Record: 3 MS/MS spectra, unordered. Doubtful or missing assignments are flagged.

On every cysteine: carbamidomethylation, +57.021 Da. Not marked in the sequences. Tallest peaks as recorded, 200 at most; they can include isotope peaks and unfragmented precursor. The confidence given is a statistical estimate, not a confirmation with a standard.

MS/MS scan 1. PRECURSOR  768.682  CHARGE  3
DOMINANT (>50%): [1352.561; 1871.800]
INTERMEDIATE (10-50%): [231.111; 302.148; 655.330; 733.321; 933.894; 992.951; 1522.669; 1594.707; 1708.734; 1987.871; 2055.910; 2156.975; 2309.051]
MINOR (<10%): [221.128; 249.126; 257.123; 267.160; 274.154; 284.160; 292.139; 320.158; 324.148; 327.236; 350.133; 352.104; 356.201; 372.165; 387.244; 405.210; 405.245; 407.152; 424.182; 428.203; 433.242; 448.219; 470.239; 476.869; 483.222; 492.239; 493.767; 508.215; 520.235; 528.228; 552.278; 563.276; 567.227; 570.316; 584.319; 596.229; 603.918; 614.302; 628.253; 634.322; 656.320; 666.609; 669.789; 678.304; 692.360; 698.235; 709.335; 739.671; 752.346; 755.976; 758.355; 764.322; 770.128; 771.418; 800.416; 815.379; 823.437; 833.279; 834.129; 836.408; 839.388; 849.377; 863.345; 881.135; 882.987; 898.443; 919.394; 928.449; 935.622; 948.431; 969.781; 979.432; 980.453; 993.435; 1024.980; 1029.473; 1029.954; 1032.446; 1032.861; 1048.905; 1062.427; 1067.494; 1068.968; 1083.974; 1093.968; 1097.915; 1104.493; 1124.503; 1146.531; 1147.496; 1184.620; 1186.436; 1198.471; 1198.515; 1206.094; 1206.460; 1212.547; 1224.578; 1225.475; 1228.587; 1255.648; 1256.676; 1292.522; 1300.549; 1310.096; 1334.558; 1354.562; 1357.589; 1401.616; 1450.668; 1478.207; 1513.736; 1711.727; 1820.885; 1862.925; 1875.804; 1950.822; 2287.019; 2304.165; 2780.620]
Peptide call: FTAIYDAGIPGHMCN(deam)GQWHK, very likely, 90%
Modifications: deamidation on N15 | Intensity explained: 47% | Residues whose order the peaks leave open: D6-A7, H12-N15, G16-K20
Annotated peaks: a2+ = 221.128; b2-H2O+ = 231.111; b2+ = 249.126; int(PGH) = 292.139; b3-H2O+ = 302.148; b3+ = 320.158; int(WH) = 324.148; int(YDA) = 350.133; int(GQW) = 372.165; int(YDAG) = 407.152; b4+ = 433.242; y10++ = 628.253; y5+ = 655.330; int(PGHMCN(deam)) = 698.235; y12++ = 733.321; b8+ = 839.388; y17++ = 992.951; y9+ = 1198.471; y11+ = 1352.561; y13+ = 1522.669; y15+ = 1708.734; y16+ = 1871.800; y18+ = 2055.910; y19+ = 2156.975

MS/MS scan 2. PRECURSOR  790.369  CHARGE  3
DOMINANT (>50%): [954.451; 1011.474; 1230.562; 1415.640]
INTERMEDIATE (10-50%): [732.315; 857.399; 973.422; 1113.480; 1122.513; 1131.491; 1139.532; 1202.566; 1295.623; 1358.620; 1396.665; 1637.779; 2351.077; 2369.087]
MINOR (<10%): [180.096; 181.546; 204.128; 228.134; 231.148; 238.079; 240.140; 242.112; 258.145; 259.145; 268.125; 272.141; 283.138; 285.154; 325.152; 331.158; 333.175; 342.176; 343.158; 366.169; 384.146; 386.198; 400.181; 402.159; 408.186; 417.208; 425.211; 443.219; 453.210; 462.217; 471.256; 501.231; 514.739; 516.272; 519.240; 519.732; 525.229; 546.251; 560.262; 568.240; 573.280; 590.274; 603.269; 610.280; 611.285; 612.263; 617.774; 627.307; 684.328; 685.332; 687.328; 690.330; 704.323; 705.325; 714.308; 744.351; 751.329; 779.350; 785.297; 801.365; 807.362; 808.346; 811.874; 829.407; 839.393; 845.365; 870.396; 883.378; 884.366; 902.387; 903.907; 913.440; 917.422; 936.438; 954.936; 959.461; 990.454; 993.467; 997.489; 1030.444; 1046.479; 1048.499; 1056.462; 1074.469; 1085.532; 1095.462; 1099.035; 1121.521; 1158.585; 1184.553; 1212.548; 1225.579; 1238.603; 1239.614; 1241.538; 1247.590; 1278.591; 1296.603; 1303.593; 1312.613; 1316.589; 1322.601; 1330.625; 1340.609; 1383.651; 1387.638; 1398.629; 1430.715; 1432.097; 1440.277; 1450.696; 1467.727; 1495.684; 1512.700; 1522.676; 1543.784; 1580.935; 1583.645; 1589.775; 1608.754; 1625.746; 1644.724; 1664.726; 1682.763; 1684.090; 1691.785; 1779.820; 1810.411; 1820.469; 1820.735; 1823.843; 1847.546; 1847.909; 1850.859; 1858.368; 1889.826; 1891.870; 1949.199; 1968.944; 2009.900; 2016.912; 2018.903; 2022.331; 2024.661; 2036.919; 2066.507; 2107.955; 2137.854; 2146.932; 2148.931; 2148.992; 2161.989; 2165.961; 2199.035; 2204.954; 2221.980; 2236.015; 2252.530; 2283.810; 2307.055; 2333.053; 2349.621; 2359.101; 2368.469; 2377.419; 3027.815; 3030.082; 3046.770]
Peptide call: no reliable match

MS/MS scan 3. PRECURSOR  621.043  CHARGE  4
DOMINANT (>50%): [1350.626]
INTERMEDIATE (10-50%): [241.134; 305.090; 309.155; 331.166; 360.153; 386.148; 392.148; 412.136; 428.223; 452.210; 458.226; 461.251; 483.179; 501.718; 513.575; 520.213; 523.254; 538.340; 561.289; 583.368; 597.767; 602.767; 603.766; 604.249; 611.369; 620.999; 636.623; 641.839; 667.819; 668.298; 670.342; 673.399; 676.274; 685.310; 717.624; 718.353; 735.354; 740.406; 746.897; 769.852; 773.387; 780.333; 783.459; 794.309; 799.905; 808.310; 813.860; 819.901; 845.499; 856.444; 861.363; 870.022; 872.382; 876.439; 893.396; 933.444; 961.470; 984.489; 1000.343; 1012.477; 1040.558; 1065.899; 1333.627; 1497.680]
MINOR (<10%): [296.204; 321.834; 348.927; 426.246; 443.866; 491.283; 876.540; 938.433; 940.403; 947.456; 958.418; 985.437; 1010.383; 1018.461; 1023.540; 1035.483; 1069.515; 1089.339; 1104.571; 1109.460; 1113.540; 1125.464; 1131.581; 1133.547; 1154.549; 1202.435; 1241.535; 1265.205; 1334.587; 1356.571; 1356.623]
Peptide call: (+26)-LRFPAEDEFPDLSSHNNHMAK, long shot, 35%
Annotated peaks: b2+ = 296.204; int(FPD) = 360.153; int(DEF) = 392.148; b3-NH3+ = 426.246; b7++ = 428.223; b5+ = 611.369; b6+ = 740.406; y14++ = 813.860; y8+ = 938.433; b8+ = 984.489; b9-H2O+ = 1113.540; y12+ = 1350.626; y13+ = 1497.680

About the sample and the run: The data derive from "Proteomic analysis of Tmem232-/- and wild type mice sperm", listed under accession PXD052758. The sample originates from Mus musculus. The protein sample was treated with trypsin for digestion. Measurements were performed with timsTOF Pro as the instrument. These are deconvoluted peaks, so an ion of higher charge, the precursor included, can appear at its 1+ m/z.